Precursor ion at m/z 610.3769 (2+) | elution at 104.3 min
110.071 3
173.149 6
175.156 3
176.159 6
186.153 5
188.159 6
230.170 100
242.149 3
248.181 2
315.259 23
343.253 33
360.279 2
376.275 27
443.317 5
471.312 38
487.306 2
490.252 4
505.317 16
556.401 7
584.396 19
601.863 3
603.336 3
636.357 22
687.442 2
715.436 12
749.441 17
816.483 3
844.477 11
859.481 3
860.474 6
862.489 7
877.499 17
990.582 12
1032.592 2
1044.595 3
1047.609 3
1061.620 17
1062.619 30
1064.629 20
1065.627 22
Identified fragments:
* 230.17 = intact tag
* 471.31 = b3
* 376.28 = y1
* 636.36 = y3
* 584.40 = b4
* 749.44 = y4
* 505.32 = y2
* 715.44 = b5
* 844.48 = b6
* 556.40 = a4
* 443.32 = a3
* 601.86 = prec-NH3^2
* 816.48 = a6
* 487.31 = y2-H2O
* 687.44 = a5
Putative IDs:
  [TMT6plex]-AGLLMEK[TMT6plex] [good, 90%]
Theoretical neutral mass: 1218.7412 Da; Error: -1.6 ppm; Share of listed intensity explained: 54%; Backbone bonds with an ion: 4 of 6; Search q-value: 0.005; Measured neutral mass: 1218.739 Da

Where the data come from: Sample from Mus musculus. Recorded for this sample: material: primary lung fibroblasts; tmt channels: control, hypoosmotic, hyperosmotic, low temperature, high temperature (duplicates) mixed in one run. Protease used: trypsin. Mass spectrometer Q Exactive, fragmentation HCD.